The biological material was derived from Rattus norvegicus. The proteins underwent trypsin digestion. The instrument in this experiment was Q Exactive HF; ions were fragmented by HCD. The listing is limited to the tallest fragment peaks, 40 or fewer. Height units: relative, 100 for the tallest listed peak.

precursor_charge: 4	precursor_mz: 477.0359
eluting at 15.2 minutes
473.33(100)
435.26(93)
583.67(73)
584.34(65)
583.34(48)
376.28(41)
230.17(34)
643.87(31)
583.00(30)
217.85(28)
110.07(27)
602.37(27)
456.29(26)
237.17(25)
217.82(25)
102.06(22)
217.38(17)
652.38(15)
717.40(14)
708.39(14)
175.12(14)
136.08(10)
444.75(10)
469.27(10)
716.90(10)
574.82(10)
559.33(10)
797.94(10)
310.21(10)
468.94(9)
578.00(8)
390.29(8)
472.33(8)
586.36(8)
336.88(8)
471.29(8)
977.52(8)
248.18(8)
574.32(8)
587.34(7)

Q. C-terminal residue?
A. K, that is, lysine.

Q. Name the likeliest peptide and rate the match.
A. [TMT6plex]-K[TMT6plex]ANRPYDEPK[TMT6plex]
Assignment confidence: 99%

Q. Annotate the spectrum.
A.
mz,ion
473.33,y2
435.26,b7³⁺
376.28,y1
230.17,whole tag
643.87,b7-NH3²⁺
602.37,y3
237.17,y2²⁺
102.06,imm(E)
652.38,b7²⁺
717.40,y4
708.39,b8-NH3²⁺
136.08,imm(Y)
716.90,b8²⁺
310.21,b4³⁺
586.36,b6-NH3²⁺
977.52,y6

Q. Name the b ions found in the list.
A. b4, b7 and b8.

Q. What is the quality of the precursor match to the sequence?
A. From the calculated m/z, 477.0345, an error of +3.0 ppm follows.

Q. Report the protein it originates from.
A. Calretinin (Calb2, P47728), residues 142 to 151.

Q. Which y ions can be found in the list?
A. y1, y2, y3, y4 and y6.